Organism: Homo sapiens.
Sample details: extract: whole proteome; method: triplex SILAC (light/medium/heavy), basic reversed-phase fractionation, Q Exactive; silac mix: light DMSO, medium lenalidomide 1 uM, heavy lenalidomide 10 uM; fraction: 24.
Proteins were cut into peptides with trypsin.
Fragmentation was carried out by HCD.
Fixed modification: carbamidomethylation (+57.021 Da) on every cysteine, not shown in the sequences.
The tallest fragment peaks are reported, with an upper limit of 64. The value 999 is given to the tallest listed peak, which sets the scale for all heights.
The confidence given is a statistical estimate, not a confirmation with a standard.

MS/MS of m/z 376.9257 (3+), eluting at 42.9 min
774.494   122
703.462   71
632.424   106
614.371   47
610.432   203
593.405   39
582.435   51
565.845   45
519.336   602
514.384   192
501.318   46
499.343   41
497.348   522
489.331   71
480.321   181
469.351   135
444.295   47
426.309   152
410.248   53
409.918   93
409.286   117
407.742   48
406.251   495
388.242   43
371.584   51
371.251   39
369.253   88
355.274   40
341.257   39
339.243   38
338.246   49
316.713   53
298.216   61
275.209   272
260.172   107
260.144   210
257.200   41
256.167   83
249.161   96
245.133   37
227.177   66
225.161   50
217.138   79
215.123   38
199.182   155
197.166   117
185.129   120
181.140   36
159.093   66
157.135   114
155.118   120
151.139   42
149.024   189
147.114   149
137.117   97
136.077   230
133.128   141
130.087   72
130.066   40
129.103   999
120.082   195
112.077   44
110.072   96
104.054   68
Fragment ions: [(147.11, "y1"), (275.21, "y2"), (406.25, "y3"), (519.34, "y4"), (260.17, "y4(2+)"), (632.42, "y5"), (316.71, "y5(2+)"), (703.46, "y6"), (774.49, "y7"), (444.30, "y8(2+)"), (355.27, "b3"), (426.31, "b4"), (497.35, "b5"), (610.43, "b6"), (129.10, "y1-H2O"), (130.09, "y1-NH3"), (257.20, "y2-H2O"), (388.24, "y3-H2O"), (225.16, "b2-NH3"), (338.25, "b3-NH3"), (409.29, "b4-NH3"), (480.32, "b5-NH3"), (593.41, "b6-NH3"), (469.35, "a5"), (582.44, "a6"), (371.25, "p-NH3(3+)"), (157.14, "internal LA-CO"), (185.13, "internal LA"), (199.18, "internal IL-CO"), (217.14, "internal IM-CO"), (227.18, "internal IL"), (245.13, "internal IM"), (256.17, "internal LAA"), (260.14, "internal MK"), (298.22, "internal ILA"), (369.25, "internal ILAA"), (104.05, "immonium M"), (371.58, "p-NH3(3+) M+1")]
Assignment: KILAAIIMKK (0.99)
Mods: none | Chemical formula: C53H101N13O11S | Theoretical neutral mass: 1127.7464 Da | Matched intensity: 72% | Bonds covered: 8 of 9 | Taxon: Homo sapiens | Measured neutral mass: 1127.755 Da | Residues whose order the peaks leave open: K1-I2